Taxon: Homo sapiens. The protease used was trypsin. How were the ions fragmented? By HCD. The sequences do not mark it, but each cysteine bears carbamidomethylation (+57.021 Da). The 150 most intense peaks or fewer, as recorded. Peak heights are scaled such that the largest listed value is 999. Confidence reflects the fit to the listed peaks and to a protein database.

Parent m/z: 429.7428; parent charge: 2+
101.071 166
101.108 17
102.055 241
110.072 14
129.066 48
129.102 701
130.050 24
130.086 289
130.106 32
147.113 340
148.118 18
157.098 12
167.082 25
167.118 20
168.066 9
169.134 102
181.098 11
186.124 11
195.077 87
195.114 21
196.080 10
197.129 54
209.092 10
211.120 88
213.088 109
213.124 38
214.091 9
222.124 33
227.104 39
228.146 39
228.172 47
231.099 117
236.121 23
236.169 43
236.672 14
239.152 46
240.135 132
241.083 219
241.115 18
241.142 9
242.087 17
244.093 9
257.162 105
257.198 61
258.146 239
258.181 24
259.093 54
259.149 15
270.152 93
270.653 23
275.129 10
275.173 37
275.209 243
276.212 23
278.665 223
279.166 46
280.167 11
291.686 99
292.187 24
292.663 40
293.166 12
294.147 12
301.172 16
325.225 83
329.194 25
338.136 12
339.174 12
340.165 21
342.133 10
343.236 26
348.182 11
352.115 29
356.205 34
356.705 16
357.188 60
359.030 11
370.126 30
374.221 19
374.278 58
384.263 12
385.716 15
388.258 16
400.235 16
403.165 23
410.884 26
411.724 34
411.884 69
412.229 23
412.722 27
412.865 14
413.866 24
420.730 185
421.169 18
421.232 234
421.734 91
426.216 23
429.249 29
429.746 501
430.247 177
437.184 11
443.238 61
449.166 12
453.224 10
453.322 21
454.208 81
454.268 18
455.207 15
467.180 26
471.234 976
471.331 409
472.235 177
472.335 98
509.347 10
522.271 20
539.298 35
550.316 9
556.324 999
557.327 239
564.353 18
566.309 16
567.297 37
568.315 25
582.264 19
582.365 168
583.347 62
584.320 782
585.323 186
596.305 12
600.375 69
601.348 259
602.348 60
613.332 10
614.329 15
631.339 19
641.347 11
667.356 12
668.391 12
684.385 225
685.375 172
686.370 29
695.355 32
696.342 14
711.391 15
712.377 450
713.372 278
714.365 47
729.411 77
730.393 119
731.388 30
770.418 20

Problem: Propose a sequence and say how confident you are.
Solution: {"ARENIQK": 0.95}

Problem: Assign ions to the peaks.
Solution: 101.07 = immonium Q, 101.11 = immonium K, 102.06 = immonium E, 129.10 = y1-H2O, 130.09 = y1-NH3, 130.11 = y1-H2O 13C, 147.11 = y1, 148.12 = y1 13C, 211.12 = b2-NH3, 228.15 = b2, 236.12 = b4²⁺, 257.16 = y2-H2O, 258.15 = y2-NH3, 259.15 = y2-NH3 13C, 275.17 = y2, 292.66 = b5²⁺, 293.17 = b5²⁺ 13C, 329.19 = a3, 339.17 = b3-H2O, 340.17 = b3-NH3, 348.18 = b6-NH3²⁺, 357.19 = b3, 385.72 = y6-NH3²⁺, 388.26 = y3, 421.23 = prec-NH3²⁺, 421.73 = prec-NH3²⁺ 13C, 429.75 = prec²⁺, 430.25 = prec²⁺ 13C, 443.24 = a4, 453.22 = b4-H2O, 454.21 = b4-NH3, 471.23 = b4, 472.24 = b4 13C, 556.32 = a5, 557.33 = a5 13C, 566.31 = b5-H2O, 567.30 = b5-NH3, 584.32 = b5, 585.32 = b5 13C, 613.33 = y5-H2O, 631.34 = y5, 684.39 = a6, 695.36 = b6-NH3, 712.38 = b6, 770.42 = y6-NH3

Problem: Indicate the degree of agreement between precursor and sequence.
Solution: Expected m/z 429.7432; deviation -1.0 ppm.

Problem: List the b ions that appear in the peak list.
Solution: b2, b3, b4, b5 and b6.